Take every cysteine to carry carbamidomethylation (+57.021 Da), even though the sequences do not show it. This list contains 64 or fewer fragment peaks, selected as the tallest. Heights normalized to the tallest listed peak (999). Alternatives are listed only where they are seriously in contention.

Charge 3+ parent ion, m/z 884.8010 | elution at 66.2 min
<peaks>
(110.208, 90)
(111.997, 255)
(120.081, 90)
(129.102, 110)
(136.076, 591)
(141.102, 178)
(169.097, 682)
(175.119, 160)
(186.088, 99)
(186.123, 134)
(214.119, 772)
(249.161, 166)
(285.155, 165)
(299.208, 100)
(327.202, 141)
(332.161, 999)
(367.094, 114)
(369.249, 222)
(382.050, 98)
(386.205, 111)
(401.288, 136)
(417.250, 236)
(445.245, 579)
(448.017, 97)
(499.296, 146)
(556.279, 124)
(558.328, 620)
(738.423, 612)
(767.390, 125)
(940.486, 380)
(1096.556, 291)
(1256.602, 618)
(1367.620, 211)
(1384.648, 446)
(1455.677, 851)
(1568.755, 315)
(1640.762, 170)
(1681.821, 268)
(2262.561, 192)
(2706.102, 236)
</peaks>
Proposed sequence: GGVLAEPAYILLAQCGVSDAHEIIR
Confidence in the match: strong, 90%
Chemical formula: C117H190N32O36S
Mass error: +2.7 ppm
Share of listed intensity explained: 74%
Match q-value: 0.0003
Protein: Adenylosuccinate lyase (TPE_1779, S6A0M5)
Measured neutral mass: 2651.381 Da
Interpreted peaks: internal-PAY = 332.161; y13+ = 1455.677; b3+ = 214.119; internal-PA = 169.097; internal-PAYIL = 558.328; y11+ = 1256.602; y6+ = 738.423; Y immonium = 136.076; internal-PAYI = 445.245; y12+ = 1384.648; y8+ = 940.486; y14+ = 1568.755; y10+ = 1096.556; y12-NH3+ = 1367.620; internal-PA-CO = 141.102; y1+ = 175.119; b4+ = 327.202; y3+ = 401.288; a3+ = 186.123; a4+ = 299.208

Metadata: The sample: organism: Treponema pedis; material: cell pellet. Digestion was done with trypsin. These spectra were measured on Q Exactive.